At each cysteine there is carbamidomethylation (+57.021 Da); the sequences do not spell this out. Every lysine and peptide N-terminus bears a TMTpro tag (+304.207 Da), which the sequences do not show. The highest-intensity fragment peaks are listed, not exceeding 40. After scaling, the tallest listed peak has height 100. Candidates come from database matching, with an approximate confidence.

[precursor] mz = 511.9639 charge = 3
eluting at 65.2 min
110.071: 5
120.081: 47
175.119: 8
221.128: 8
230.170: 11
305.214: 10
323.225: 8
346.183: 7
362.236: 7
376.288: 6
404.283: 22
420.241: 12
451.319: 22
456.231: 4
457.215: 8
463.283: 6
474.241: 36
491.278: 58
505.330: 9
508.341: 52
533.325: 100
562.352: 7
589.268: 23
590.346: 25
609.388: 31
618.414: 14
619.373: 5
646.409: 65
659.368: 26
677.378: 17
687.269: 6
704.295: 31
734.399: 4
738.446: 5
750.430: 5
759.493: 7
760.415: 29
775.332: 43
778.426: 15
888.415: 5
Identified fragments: 451.319 y1+ +K | 508.341 y2+ +G | 609.388 y3+ +T | 362.236 b1+ +G | 491.278 b2+ +E | 590.346 b3+ +V | 677.378 b4+ +S | 778.426 b5+ +T | 738.446 y4-H2O+ | 659.368 b4-H2O+ | 760.415 b5-H2O+ | 463.283 a2+ | 562.352 a3+ | 750.430 a5+ | 120.081 F immonium | 305.214 tag ion
Candidate: GEVSTFTGK (prob. 99%)
PTMs: only the fixed ones
Elemental formula: C56[13C]14H114N12[15N]4O21
Calculated mass: 1532.8696 Da
Error: +0.2 ppm
Share of listed intensity explained: 45%
Bond coverage: 8 of 8
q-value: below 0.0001
Source protein: Malectin (Mlec, Q6ZQI3)
Protein positions: 181-189
Taxon: Mus musculus
Order taken from the database: none

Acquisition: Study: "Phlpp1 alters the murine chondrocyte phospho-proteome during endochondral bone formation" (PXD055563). Organism of origin: Mus musculus. Sample conditions: material: chondrocytes; extract: total protein (unenriched); fraction: 06. Proteins were cut into peptides with trypsin. Acquired on Orbitrap Fusion Lumos.